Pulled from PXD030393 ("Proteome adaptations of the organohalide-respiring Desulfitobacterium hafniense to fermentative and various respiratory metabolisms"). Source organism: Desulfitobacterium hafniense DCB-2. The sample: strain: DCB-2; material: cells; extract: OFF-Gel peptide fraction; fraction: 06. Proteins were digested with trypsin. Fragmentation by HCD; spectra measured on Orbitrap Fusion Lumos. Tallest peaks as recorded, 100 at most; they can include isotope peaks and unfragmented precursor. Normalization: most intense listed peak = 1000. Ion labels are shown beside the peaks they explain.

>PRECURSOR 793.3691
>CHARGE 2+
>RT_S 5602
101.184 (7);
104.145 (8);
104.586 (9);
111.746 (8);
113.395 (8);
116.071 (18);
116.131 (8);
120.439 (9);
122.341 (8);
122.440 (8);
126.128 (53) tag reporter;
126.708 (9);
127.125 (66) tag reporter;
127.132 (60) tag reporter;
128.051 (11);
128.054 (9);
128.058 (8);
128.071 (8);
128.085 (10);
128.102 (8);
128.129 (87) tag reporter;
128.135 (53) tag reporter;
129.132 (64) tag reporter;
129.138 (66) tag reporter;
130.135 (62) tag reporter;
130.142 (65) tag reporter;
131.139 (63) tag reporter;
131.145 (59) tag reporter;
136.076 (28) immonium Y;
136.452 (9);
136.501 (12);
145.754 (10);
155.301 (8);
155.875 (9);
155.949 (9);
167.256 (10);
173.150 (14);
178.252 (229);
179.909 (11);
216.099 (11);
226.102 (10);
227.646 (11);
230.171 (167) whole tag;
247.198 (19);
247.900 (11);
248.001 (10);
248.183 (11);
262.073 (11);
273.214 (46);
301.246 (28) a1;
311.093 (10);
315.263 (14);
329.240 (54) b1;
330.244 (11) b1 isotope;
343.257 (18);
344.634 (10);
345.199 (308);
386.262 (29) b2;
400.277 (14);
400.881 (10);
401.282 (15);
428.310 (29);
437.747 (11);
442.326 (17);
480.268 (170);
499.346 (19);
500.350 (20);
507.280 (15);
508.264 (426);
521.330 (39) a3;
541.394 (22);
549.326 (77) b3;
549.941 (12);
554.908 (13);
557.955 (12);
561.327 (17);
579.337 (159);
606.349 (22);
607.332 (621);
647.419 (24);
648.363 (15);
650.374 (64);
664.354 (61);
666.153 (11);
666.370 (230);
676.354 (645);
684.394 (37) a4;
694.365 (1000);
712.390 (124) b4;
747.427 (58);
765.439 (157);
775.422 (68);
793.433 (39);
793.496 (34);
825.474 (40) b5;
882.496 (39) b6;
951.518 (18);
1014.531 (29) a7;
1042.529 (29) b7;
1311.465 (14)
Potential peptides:
* (+229.16)-VGYYIGC(+57.02)M(+15.99)TNY (medium, 75%)
Precursor neutral mass: 1584.724 Da